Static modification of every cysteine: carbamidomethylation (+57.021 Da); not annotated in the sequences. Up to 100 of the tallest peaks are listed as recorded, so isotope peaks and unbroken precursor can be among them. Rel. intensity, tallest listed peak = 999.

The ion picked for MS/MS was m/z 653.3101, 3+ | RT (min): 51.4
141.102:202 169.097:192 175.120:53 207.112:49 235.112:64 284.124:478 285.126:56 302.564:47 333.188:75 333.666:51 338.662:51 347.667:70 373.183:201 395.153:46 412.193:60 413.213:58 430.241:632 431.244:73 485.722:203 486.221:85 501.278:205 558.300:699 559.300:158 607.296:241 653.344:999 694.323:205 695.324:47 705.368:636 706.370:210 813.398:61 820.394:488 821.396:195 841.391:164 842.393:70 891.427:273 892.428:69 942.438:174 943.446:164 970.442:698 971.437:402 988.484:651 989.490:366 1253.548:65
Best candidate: SERPHSFEPADFGAPTGR
ID confidence: firm, 99%
Modifications: none; Molecular formula: C85H124N26O28; Explained intensity: 88%; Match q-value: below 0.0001; From protein: Fe-S cluster assembly protein SufD (sufD, A0AAJ6AR92); Neutral mass: 1956.908 Da; Residues the ladder does not order: S1-R3, P4-H5, T16-G17
Ion assignments:
175.12  y1
333.19  y3
430.24  y4
501.28  y5
558.30  y6
705.37  y7
820.39  y8
891.43  y9
988.48  y10
373.18  b3
607.30  b5
694.32  b6
347.67  b6(2+)
841.39  b7
970.44  b8
485.72  b8(2+)
1253.55  b11
413.21  y4-17
207.11  y4-17(2+)
338.66  b6-18(2+)
412.19  b7-18(2+)
813.40  a7
942.44  a8
141.10  PA-28 internal
169.10  PA internal
284.12  PAD internal
285.13  PAD internal+i
431.24  y4+i
486.22  b8(2+)+i
559.30  y6+i
695.32  b6+i
706.37  y7+i
821.40  y8+i
842.39  b7+i
892.43  y9+i
943.45  a8+i
971.44  b8+i
989.49  y10+i

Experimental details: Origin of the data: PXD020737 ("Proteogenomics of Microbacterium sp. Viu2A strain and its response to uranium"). Taxonomy: Microbacterium sp. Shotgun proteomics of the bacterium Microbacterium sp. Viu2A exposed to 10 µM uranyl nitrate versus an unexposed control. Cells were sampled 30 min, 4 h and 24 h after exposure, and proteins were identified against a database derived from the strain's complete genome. Enzyme used for proteolysis: trypsin. Data acquired on Q Exactive HF.